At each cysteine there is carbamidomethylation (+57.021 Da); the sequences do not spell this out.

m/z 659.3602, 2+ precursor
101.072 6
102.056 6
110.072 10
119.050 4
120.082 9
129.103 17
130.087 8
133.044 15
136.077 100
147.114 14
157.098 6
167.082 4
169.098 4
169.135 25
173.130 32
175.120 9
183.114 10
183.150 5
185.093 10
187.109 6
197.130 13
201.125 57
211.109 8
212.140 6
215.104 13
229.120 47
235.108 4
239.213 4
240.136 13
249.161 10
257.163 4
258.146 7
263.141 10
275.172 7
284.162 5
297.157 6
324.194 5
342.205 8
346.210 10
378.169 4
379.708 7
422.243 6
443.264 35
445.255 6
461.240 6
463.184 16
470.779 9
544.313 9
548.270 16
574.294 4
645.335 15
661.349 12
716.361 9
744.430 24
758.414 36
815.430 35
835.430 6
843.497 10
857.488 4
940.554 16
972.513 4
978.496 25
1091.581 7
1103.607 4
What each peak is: 147.11: y1; 275.17: y2; 346.21: y3; 443.26: y4; 544.31: y5; 744.43: y7; 843.50: y8; 940.55: y9; 470.78: y9(2+); 1103.61: y10; 215.10: b2; 378.17: b3; 574.29: b5; 972.51: b9; 129.10: y1-H2O; 130.09: y1-NH3; 257.16: y2-H2O; 258.15: y2-NH3; 187.11: a2; 284.16: internal PVS; 297.16: internal PAQ; 101.07: imm. Q; 136.08: imm. Y
Peptide: VDYPVSLTPAQK
ID confidence: almost certain, 99%
Chemical formula: C60H96N14O19
Mass error: +6.2 ppm
Matched intensity: 37%
Bonds covered: 9 of 11
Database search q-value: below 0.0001
Order taken from the database: V1-D2, S6-L7
Another precursor seems to contribute: EVIYGPLSDAQK (2+, m/z 660.35): 229.12: b2; 342.21: b3; 461.24: y4; 548.27: y5; 758.41: y7; 815.43: y8; 978.50: y9; 1091.58: y10

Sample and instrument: The sample derives from Candida albicans. Isolated mitochondria; filter-aided sample preparation with trypsin digestion on 30 kDa spin filters; LC-MS/MS on an LTQ Orbitrap Elite. Recorded for this sample: material: isolated mitochondria; extract: FASP trypsin digest. Digestion protease: trypsin. Fragmentation was carried out by HCD, with LTQ Orbitrap Elite as the instrument.